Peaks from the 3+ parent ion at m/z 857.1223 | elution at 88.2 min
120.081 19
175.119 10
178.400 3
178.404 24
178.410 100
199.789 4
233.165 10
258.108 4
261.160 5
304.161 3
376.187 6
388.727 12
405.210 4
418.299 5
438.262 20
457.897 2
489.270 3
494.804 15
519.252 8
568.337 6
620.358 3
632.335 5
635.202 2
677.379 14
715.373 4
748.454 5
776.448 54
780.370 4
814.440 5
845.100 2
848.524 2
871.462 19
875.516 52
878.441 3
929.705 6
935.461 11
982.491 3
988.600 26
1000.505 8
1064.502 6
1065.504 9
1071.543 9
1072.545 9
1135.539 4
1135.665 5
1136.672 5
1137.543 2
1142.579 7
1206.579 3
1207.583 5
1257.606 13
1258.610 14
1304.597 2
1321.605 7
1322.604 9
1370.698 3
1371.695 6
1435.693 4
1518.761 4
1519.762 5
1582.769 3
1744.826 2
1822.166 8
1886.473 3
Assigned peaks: 175.119 = y1+; 304.161 = y2+; 405.210 = y3+; 519.252 = y4+; 632.335 = y5+; 878.441 = y7+; 935.461 = y8+; 1064.502 = y9+; 1135.539 = y10+; 1206.579 = y11+; 1321.605 = y12+; 418.299 = b1+; 620.358 = b3+; 677.379 = b4+; 776.448 = b5+; 875.516 = b6+; 988.600 = b7+; 1135.665 = b8+; 715.373 = y6-CH4SO+; 814.440 = y7-CH4SO+; 871.462 = y8-CH4SO+; 1000.505 = y9-CH4SO+; 1071.543 = y10-CH4SO+; 1142.579 = y11-CH4SO+; 1257.606 = y12-CH4SO+; 1370.698 = y13-CH4SO+; 748.454 = a5+; 258.108 = int DAA; 376.187 = int FID; 489.270 = int LFID; 120.081 = F immonium; 1072.545 = y10-CH4SO+ isotope; 1136.672 = b8+ isotope; 1258.610 = y12-CH4SO+ isotope; 1322.604 = y12+ isotope
Likeliest peptide: (tmtpro)-ISDGVVLFIDAAEGVM(ox)LNTER
ID confidence: 0.99
Modifications: a TMTpro tag on the N-terminus and oxidation on M16 | Chemical formula: C106[13C]7H186N26[15N]2O37S | Error: +0.8 ppm | Intensity explained: 57% | Cleavages seen: 18 of 20 | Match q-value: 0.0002 | From protein: 116 kDa U5 small nuclear ribonucleoprotein component (EFTUD2, Q15029) | Protein positions: 221-241 | Protein's organism: Homo sapiens | Order not shown by the fragments: S2-D3, V15-M16

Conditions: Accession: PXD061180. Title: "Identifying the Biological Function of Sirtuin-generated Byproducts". The biological source of the sample is Homo sapiens. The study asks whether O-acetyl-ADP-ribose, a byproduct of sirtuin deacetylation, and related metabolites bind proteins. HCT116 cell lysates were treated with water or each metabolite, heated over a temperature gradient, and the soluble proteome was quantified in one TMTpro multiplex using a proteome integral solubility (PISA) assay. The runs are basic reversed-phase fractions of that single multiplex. Sample conditions: strain: HCT116; material: cell lysate; extract: soluble fraction after 48-58 °C heat gradient; multiplexed treatments: water control, O-acetyl-ADP-ribose, ADP-ribose, nicotinamide, NAD, AMP (1 mM each). Digest: trypsin. Measured on Orbitrap Fusion Lumos (HCD).